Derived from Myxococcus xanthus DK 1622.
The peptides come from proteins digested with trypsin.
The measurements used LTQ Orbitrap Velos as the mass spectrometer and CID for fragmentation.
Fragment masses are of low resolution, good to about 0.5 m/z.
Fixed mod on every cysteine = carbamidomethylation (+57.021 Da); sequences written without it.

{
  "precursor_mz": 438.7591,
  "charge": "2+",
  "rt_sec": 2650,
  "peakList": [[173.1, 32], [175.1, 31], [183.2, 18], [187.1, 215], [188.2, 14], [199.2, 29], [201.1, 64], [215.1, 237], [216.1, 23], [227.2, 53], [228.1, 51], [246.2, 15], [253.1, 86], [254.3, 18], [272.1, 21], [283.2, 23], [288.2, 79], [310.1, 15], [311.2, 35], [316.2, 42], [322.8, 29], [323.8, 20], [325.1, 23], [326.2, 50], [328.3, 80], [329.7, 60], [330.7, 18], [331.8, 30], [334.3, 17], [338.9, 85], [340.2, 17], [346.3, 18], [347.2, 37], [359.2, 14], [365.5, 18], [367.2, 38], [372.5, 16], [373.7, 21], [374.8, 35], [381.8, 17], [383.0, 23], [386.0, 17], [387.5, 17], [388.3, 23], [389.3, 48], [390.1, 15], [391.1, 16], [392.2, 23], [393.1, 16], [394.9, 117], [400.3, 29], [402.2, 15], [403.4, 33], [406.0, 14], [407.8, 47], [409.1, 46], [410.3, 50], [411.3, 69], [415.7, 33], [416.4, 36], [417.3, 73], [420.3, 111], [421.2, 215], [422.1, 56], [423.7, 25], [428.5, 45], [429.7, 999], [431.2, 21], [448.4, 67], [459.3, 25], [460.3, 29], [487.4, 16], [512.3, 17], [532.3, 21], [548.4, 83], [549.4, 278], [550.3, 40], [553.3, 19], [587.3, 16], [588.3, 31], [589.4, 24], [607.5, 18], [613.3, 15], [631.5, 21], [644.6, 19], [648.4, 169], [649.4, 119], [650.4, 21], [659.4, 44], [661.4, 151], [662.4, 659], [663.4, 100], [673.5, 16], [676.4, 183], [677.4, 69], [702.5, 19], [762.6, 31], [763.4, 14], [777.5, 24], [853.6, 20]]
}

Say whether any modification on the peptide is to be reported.
Nope.

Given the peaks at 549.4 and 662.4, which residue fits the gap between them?
A gap of 113.0 fits leucine or isoleucine (L/I), residue mass 113.1.

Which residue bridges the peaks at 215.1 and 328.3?
The step is 113.2; leucine or isoleucine (L/I) has residue mass 113.1 and matches it.

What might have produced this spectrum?
TLLTTTAR
How sure: firm, 99%

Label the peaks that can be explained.
- p-H2O^2, 429.7
- y6, 662.4
- y5, 549.4
- b2, 215.1
- a2, 187.1
- y6 M+1, 663.4
- b3, 328.3
- b4-H2O, 411.3
- y5 M+1, 550.3
- y3, 347.2
- y1, 175.1
- b6, 631.5

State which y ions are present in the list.
y1, y3, y5 and y6.

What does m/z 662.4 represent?
The m/z 662.4 peak is y6, meaning the last 6 residues (LTTTAR), charge 1+.

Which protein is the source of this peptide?
Uncharacterized protein (MXAN_6116, Q1CZC2), residues 162 to 169.

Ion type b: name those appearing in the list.
b2, b3 and b6.